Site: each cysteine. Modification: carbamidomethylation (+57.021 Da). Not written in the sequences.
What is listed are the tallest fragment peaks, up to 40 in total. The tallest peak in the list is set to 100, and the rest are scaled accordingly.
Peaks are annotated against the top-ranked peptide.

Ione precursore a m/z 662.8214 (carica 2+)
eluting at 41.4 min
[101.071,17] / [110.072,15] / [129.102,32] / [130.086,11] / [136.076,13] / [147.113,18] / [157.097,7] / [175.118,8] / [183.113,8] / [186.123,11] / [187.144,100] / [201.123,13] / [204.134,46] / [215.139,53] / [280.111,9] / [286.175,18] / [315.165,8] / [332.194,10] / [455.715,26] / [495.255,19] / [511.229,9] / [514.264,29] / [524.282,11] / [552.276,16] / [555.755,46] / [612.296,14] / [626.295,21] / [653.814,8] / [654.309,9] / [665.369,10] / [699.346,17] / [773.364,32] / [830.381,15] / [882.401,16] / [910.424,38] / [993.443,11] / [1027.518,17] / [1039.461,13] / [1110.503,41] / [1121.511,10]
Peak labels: 101.071 imm(Q), 110.072 imm(H), 129.102 y1-H2O, 130.086 y1-NH3, 136.076 imm(Y), 147.113 y1, 186.123 y2-H2O, 187.144 a2, 204.134 y2, 215.139 b2, 286.175 b3, 315.165 y3-NH3, 332.194 y3, 455.715 y7^2, 495.255 y4, 511.229 y8-H2O^2, 524.282 a5, 552.276 b5, 555.755 y9^2, 612.296 y10^2, 626.295 y5, 653.814 precursor-H2O^2, 654.309 precursor-NH3^2, 699.346 b6, 773.364 y6, 830.381 b7, 910.424 y7, 993.443 b8, 1039.461 y8, 1110.503 y9, 1121.511 b9
Rank 1: TLAEHFMYQGK
Confidence: 0.99
Theoretical neutral mass: 1323.6282 Da | Backbone bonds with an ion: 10 of 10 | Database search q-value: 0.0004 | Cleavage: one end was not made by the enzyme | Stretches of unproven order: none

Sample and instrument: The sample was sourced from Synechocystis sp. PCC 6803 substr. GT-S. Experimental condition: treatment: BS3 chemical cross-linking. Proteolysis was carried out with trypsin. Spectra were acquired on Q Exactive HF.